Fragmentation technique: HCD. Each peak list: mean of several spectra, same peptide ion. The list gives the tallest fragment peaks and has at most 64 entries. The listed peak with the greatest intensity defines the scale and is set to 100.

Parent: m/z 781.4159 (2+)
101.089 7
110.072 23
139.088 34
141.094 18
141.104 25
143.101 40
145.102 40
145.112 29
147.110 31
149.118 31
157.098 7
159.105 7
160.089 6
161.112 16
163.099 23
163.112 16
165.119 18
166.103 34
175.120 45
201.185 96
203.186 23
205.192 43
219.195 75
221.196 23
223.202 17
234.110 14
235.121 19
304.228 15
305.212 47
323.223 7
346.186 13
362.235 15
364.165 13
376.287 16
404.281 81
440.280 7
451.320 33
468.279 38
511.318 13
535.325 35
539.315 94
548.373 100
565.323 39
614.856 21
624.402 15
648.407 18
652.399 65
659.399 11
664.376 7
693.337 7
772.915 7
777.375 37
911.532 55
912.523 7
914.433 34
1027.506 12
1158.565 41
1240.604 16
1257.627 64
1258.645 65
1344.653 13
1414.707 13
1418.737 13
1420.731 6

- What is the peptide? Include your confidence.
  (+304.21)-VMLHGC(+57.02)TIGNR
Conf.: secure
Other contenders: none

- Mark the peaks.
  [(404.281, "b1+"), (305.212, "whole tag"), (175.120, "y1+"), (1158.565, "y10+"), (777.375, "y7+"), (535.325, "b2+"), (914.433, "y8+"), (110.072, "immonium H"), (648.407, "b3+"), (376.287, "a1+"), (346.186, "y3+"), (1027.506, "y9+"), (772.915, "precursor-NH3++")]

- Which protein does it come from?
  Protein YrdA (yrdA, P0A9W9), residues 93 to 103.

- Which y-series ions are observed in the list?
  y1, y3, y7, y8, y9 and y10.